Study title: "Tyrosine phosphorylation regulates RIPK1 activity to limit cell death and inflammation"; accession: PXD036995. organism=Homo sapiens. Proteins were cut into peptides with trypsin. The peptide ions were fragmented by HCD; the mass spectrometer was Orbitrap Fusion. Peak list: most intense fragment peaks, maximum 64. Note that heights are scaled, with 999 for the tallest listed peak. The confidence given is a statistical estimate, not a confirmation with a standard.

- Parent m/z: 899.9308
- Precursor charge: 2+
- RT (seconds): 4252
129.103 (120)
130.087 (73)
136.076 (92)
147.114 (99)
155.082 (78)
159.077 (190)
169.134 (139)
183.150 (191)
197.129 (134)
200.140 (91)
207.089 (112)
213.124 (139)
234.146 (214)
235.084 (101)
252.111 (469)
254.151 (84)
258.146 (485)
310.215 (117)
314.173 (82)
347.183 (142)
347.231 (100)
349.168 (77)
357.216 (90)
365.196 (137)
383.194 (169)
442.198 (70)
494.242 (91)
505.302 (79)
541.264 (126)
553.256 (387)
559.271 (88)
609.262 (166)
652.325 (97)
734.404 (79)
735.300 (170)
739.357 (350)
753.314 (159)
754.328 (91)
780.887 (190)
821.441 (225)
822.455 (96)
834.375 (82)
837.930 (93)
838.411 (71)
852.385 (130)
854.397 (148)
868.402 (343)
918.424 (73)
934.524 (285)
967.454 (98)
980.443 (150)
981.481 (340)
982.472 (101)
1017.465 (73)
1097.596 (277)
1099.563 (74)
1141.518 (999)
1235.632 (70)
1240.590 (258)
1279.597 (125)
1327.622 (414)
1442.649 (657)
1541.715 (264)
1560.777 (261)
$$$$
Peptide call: SAVVDSVC[Carbamidomethyl]LESVGFC[Propionamide]R - 0.75
Labelled peaks:
  1141.52 y9
  1442.65 y12
  258.15 b3
  1327.62 y11
  553.26 y4
  739.36 y6
  868.40 y7
  981.48 y8
  1541.72 y13
  1240.59 y10
  159.08 b2
  541.26 b6-H2O
  652.33 y5
  357.22 b4
  559.27 b6
  314.17 int VVD
  349.17 y2